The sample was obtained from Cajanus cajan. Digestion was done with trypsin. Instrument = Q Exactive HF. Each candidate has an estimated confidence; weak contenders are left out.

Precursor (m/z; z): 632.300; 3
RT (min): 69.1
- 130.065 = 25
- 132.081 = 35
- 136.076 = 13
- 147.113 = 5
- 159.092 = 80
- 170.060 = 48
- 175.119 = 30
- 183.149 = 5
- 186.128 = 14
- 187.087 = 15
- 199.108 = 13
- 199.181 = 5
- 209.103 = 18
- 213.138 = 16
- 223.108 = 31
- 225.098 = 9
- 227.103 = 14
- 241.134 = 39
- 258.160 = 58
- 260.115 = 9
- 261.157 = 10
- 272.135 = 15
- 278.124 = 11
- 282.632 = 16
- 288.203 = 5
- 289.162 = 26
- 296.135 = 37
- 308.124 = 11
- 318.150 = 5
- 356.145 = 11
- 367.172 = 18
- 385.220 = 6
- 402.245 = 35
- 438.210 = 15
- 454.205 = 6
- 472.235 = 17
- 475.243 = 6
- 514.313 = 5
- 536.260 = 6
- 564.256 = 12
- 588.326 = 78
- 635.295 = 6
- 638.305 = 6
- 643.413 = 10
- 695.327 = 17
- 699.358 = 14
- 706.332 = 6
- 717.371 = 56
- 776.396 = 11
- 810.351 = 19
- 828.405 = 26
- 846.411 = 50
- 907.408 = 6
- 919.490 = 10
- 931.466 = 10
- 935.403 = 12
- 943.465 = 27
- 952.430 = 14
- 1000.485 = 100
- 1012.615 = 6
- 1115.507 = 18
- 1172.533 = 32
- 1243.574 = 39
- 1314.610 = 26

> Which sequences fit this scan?
RLPFTGSGDGPDGYWNR, secure, 99%

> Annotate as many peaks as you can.
136.076,imm. Y
159.092,imm. W
175.119,y1
272.135,y2-NH3
289.162,y2
454.205,y7²⁺
475.243,y3
514.313,b4
638.305,y4
695.327,y5
810.351,y6
907.408,y7
931.466,b9

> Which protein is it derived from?
Thioredoxin reductase (KK1_001499, A0A151SKE3), residues 126 to 142.

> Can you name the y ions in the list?
y1, y2, y3, y4, y5, y6 and y7.